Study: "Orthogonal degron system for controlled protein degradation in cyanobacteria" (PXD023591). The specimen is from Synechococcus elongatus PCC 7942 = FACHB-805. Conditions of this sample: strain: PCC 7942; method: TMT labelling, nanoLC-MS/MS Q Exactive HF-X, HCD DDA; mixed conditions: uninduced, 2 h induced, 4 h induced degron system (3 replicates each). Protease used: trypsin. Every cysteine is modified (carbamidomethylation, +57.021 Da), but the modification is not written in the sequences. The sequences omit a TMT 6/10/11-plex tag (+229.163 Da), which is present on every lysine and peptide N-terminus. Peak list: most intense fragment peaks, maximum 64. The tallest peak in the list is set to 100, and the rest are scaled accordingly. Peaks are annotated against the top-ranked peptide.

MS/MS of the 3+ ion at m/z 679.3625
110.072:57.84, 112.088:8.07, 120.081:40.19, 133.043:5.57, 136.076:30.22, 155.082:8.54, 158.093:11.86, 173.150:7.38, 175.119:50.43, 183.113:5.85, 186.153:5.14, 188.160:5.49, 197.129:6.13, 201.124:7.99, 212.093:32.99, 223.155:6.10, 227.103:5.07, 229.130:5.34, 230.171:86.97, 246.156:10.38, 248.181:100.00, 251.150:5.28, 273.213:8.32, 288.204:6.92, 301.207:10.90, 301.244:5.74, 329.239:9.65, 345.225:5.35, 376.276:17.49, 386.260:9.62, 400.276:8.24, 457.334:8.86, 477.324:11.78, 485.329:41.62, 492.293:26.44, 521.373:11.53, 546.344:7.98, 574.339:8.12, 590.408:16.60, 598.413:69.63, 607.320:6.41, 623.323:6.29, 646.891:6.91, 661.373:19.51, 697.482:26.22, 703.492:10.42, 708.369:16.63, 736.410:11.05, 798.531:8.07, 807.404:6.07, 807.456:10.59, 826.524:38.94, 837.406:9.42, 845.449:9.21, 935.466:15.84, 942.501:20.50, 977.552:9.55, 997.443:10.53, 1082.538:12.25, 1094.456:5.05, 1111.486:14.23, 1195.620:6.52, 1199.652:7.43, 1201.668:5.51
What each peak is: 175.12 y1 +R; 246.16 y2 +A; 345.23 y3 +V; 492.29 y4 +F; 607.32 y5 +D; 708.37 y6 +T; 837.41 y7 +E; 997.44 y8 +C; 1111.49 y9 +N; 329.24 b1 +V; 386.26 b2 +G; 485.33 b3 +V; 598.41 b4 +L; 697.48 b5 +V; 826.52 b6 +E; 158.09 y1-NH3; 229.13 y2-NH3; 1094.46 y9-NH3; 301.24 a1; 457.33 a3; 798.53 a6; 112.09 Imm-R-NH3; 120.08 Imm-F; 133.04 Imm-C(cam); 230.17 intact tag
First choice: VGVLVEVNCETDFVAR
Match probability: 99%
PTMs: only the fixed ones
Elemental formula: C86[13C]4H147N22[15N]O28S
Bond coverage: 15 of 15
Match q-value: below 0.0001
Neutral mass: 2035.066 Da
Probably co-isolated: AVYEDAGFIHLLTK (3+, m/z 679.06): 376.28 y1; 400.28 b2; 477.32 y2; 590.41 y3; 703.49 y4; 807.40 b5; 935.47 b7; 1082.54 b8; 1195.62 b9